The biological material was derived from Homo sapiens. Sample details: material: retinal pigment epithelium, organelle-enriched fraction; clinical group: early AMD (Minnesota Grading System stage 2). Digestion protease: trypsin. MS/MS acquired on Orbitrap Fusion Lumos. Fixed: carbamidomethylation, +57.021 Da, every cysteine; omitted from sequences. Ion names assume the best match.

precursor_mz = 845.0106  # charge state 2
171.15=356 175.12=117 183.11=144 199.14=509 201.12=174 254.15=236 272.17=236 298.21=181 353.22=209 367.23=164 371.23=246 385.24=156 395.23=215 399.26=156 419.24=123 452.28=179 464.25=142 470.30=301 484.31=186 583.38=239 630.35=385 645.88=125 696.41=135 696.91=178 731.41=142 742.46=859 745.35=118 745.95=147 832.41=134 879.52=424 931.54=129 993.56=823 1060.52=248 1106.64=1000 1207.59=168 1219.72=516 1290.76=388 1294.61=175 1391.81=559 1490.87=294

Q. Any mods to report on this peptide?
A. No, nothing to report.

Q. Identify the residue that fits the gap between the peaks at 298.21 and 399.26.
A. The step is 101.05; threonine (T) has residue mass 101.05 and matches it.

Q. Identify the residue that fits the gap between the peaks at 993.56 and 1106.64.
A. Measured gap 113.08 versus residue mass 113.08: a match to leucine or isoleucine (L/I).

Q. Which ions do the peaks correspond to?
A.
a2 171.15
y1 175.12
internal-VT-18 183.11
b2 199.14
internal-VT 201.12
y2 272.17
b3 298.21
internal-VVTA 371.23
internal-VTAI 385.24
b4 399.26
y3 419.24
b5-18 452.28
b5 470.30
b6 583.38
y11^2+ 645.88
y12^2+ 696.41
y12^2+ iso1 696.91
y6 742.46
y13^2+ 745.95
y7 879.52
y8 993.56
y9 1106.64
y10 1219.72
y11 1290.76
y12 1391.81
y13 1490.87

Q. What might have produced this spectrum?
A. VVVTAIINHPLLFPR (confident, 99%)

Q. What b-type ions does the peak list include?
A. b2, b3, b4, b5 and b6.